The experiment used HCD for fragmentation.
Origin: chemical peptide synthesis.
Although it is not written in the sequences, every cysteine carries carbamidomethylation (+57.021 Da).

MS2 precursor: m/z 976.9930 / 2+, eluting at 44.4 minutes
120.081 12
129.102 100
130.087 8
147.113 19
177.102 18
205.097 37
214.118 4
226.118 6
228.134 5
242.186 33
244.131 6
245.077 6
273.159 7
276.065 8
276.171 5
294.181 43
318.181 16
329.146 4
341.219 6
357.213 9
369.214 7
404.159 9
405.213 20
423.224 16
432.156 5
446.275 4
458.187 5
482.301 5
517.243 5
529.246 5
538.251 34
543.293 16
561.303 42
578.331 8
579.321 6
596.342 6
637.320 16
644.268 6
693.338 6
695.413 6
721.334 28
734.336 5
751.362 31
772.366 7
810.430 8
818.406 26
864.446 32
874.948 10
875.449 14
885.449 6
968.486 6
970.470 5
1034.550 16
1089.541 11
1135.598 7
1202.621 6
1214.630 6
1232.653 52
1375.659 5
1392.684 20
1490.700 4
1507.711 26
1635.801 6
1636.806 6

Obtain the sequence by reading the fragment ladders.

Precursor neutral mass is 1951.971 Da (m/z 976.9930, charge state 2+).

The y ladder begins at 19.018 (water plus a proton) and is read from the C-terminus:
y1 147.113: +128.095 = K
y2 294.181: +147.068 = F
y3 423.224: +129.043 = E
y4 538.251: +115.027 = D
y5 637.320: +99.069 = V
y6 751.362: +114.042 = N
y7 864.446: +113.084 = L/I
y9 1034.550: +170.104 = a gap that fits A + V, or G + L/I (order open)
y10 1135.598: +101.048 = T
y11 1232.653: +97.055 = P
y12 1392.684: +160.031 = C(+57.02)
y13 1507.711: +115.027 = D
y14 1635.801: +128.090 = K
The gap from the last y ion to the whole peptide (MH+) is 317.18, which corresponds to a gap, left open

The b ladder begins at 1.007 (a proton) and is read from the N-terminus:
b2 205.097: +204.090 = a gap that fits F + G (order open)
b3 318.181: +113.084 = L/I
b4 446.275: +128.094 = K
b5 561.303: +115.028 = D
b6 721.334: +160.031 = C(+57.02)
b? 1089.541: +368.207 = a gap, left open
b? 1202.621: +113.080 = L/I

These singly charged ions give only part of the sequence: [204.090 Da]LKDCPT[170.104 Da]LNVDEFK. Any L could be I.

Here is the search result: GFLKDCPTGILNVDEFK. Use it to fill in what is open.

The gap of 204.090 is GF, calculated 204.090.
The gap of 170.104 is GI, calculated 170.106.
Calculated mass 1951.971 Da; observed 1951.971 Da.

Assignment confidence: 99%
Fragment ions: 147.113 [y1], 294.181 [y2], 423.224 [y3], 538.251 [y4], 637.320 [y5], 751.362 [y6], 864.446 [y7], 1034.550 [y9], 1135.598 [y10], 1232.653 [y11], 1392.684 [y12], 1507.711 [y13], 1635.801 [y14], 818.406 [y14 2+], 874.948 [y15 2+], 205.097 [b2], 318.181 [b3], 446.275 [b4], 561.303 [b5], 721.334 [b6], 1089.541 [b10], 1202.621 [b11], 129.102 [y1-H2O], 130.087 [y1-NH3], 276.171 [y2-H2O], 405.213 [y3-H2O], 734.336 [y6-NH3], 1375.659 [y12-NH3], 543.293 [b5-H2O], 177.102 [a2], 693.338 [a6], 968.486 [p-NH3 2+], 214.118 [internal NV], 228.134 [internal LN], 242.186 [internal LK], 244.131 [internal KD], 245.077 [internal DE], 276.065 [internal DC], 329.146 [internal NVD], 341.219 [internal ILN], 357.213 [internal LKD], 369.214 [internal PTGI], 404.159 [internal KDC], 458.187 [internal NVDE], 482.301 [internal PTGIL], 517.243 [internal LKDC], 596.342 [internal PTGILN], 120.081 [immonium F], 875.449 [y15 2+ 13C], 1636.806 [y14 13C]